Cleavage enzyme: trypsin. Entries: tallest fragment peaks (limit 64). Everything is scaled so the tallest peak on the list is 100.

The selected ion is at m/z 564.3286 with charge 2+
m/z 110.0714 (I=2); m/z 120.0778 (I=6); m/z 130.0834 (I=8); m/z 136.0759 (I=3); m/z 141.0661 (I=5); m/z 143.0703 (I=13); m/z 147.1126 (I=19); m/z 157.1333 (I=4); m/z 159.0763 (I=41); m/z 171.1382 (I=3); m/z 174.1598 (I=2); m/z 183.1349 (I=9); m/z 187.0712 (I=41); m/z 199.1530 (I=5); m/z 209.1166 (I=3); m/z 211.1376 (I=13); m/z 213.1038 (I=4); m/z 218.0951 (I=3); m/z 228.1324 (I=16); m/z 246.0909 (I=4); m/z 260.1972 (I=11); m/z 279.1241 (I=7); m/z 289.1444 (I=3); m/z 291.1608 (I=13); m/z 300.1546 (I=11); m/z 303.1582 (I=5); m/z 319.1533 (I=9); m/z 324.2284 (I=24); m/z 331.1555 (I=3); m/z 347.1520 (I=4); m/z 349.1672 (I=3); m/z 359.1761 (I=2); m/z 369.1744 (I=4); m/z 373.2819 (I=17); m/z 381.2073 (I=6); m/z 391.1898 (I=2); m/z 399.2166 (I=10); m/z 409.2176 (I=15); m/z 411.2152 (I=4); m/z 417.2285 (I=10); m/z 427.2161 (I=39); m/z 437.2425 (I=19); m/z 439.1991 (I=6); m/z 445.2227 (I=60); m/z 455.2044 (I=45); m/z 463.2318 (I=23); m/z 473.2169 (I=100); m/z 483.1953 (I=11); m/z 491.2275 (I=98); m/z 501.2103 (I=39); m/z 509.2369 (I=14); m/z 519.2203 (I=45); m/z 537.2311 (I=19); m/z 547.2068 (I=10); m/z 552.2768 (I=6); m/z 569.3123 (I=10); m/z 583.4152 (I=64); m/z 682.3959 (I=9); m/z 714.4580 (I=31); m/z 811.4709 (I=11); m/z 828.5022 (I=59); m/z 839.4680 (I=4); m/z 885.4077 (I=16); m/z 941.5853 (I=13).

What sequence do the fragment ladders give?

The precursor appears at m/z 564.3286 with charge 2+; its neutral mass is 1126.643 Da.

y ladder, read from the C-terminal end, beginning with water plus a proton (19.018):
y1 147.1126: +128.0948 = K
y2 260.1972: +113.0846 = L/I
y3 373.2819: +113.0847 = L/I
y5 583.4152: +210.1333 = a gap, perhaps L/I + P
y6 714.4580: +131.0428 = M
y7 828.5022: +114.0442 = N
y8 941.5853: +113.0831 = L/I
From the last y ion to the intact peptide (MH+): 186.06 = a gap, perhaps W, or A + D, or E + G

b series, N-terminal end first, starting from the mass of a proton (1.007):
b 187.0712: +186.0639 = a gap, perhaps W, or A + D, or E + G
b 300.1546: +113.0834 = L/I

Reading, N- to C-terminus: (186.0639 Da)LNM(210.1333 Da)LLK (unresolved stretches are given as masses). Mass does not tell L from I, so L stands for either.

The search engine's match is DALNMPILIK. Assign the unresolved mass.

DA weighs 186.064, for the gap of 186.0639.
PI weighs 210.137, for the gap of 210.1333.
Its calculated mass is 1126.642 Da, and the precursor gives 1126.643.

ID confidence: very strong, 99%
Fragment annotation:
147.1126,y1
260.1972,y2
373.2819,y3
583.4152,y5
714.4580,y6
828.5022,y7
941.5853,y8
187.0712,b2
300.1546,b3
811.4709,y7-NH3
159.0763,a2
324.2284,int PIL
359.1761,int LNM